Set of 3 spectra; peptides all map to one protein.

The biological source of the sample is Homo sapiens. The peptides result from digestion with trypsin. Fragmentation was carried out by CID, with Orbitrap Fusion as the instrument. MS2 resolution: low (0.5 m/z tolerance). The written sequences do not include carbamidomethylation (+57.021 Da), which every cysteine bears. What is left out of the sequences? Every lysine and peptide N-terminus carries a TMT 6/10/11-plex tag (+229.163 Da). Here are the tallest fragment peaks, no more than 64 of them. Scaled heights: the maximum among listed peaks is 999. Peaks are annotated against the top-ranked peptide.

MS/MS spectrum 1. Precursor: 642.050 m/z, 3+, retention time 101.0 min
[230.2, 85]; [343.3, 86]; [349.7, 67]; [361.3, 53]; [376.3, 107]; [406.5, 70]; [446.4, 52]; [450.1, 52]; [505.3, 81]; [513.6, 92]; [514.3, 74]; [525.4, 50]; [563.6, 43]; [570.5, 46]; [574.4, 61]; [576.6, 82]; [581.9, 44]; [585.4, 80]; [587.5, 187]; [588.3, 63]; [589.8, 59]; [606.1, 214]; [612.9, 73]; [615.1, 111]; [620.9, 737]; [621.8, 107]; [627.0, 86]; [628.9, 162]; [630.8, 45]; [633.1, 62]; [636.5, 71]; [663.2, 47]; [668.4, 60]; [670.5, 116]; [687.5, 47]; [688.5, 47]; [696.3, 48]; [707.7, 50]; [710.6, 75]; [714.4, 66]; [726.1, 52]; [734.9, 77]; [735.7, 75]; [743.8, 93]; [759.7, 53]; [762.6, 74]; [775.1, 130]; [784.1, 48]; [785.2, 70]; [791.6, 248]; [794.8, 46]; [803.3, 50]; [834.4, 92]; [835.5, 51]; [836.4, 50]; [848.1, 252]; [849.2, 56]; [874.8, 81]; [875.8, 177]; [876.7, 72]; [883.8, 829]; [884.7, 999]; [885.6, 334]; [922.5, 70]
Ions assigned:
- b(1)+, 343.3
- y(1)+, 376.3
- y(2)+, 505.3
- y(4)++, 513.6
- y(5)++, 570.5
- b(3)+, 585.4
- y(6)++, 606.1
- b(7)++, 628.9
- y(3)+, 668.4
- y(7)++, 670.5
- b(8)++, 710.6
- b(4)+, 714.4
- b(9)++, 775.1
- y(9)++, 791.6
Possible identities: {"LLEEANKYEK": 0.99}

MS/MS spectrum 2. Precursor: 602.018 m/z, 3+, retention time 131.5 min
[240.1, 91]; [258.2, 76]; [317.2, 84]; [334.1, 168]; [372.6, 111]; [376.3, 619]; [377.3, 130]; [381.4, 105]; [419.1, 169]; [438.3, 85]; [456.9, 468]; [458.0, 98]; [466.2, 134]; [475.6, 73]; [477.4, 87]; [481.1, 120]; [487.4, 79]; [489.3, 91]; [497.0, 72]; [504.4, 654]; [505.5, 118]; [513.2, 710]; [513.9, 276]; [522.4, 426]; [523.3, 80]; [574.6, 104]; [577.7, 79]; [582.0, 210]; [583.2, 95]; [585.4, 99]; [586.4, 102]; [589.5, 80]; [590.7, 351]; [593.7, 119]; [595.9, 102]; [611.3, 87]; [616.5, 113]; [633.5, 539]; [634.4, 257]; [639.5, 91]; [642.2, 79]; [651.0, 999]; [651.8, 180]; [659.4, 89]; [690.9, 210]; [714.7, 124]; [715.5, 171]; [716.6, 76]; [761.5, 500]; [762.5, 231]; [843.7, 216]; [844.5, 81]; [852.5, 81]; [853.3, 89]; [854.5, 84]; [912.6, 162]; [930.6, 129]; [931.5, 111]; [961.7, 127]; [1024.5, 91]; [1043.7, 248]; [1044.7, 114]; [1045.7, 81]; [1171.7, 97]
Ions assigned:
- y(1)+, 376.3
- y(1)+ 13C, 377.3
- y(4)++, 381.4
- b(6)-H2O++, 456.9
- y(2)-NH3+, 487.4
- b(2)+, 489.3
- y(2)+, 504.4
- y(2)+ 13C, 505.5
- b(7)++, 522.4
- b(8)-H2O++, 577.7
- b(3)-NH3+, 585.4
- b(8)++, 586.4
- y(3)+, 633.5
- y(3)+ 13C, 634.4
- b(9)-H2O++, 642.2
- b(9)++, 651.0
- b(4)+, 715.5
- b(4)+ 13C, 716.6
- y(4)+, 761.5
- y(4)+ 13C, 762.5
- b(5)+, 843.7
- b(5)+ 13C, 844.5
- b(6)-H2O+, 912.6
- b(6)+, 930.6
- y(6)+, 961.7
- b(7)+, 1043.7
- b(7)+ 13C, 1044.7
- b(8)+, 1171.7
Possible identities: {"MQLLQSLQEQK": 0.99}

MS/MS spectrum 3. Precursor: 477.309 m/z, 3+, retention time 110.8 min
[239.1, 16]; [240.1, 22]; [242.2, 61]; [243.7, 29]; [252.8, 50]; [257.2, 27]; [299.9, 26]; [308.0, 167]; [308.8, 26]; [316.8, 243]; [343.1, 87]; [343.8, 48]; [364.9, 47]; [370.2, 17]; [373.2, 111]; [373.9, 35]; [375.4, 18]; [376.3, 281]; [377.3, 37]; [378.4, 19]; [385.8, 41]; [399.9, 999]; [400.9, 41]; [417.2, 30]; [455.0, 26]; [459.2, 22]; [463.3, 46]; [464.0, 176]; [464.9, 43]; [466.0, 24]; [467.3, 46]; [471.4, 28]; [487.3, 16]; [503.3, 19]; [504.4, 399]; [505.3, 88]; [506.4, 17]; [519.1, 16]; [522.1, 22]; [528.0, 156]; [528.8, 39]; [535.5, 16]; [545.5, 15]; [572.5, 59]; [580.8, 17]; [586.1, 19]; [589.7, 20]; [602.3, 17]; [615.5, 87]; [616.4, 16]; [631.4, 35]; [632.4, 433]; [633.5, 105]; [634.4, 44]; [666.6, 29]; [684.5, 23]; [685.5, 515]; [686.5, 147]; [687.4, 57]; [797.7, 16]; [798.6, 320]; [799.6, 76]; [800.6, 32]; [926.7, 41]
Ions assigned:
- y(2)++, 252.8
- y(3)++, 316.8
- b(4)++ or b(1)+, 343.1
- y(4)++, 373.2
- y(1)+, 376.3
- y(1)+ 13C, 377.3
- b(5)++, 399.9
- b(6)++, 464.0
- y(2)+, 504.4
- y(2)+ 13C, 505.3
- b(7)++, 528.0
- b(3)+, 572.5
- y(3)-NH3+, 615.5
- y(3)-NH3+ 13C, 616.4
- y(3)+, 632.4
- y(3)+ 13C, 633.5
- b(4)+, 685.5
- b(4)+ 13C, 686.5
- b(5)+, 798.6
- b(5)+ 13C, 799.6
- b(6)+, 926.7
Possible identities: {"LTQIIQQK": 0.99}

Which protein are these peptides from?
Thyroid receptor-interacting protein 11 (TRIP11, Q15643).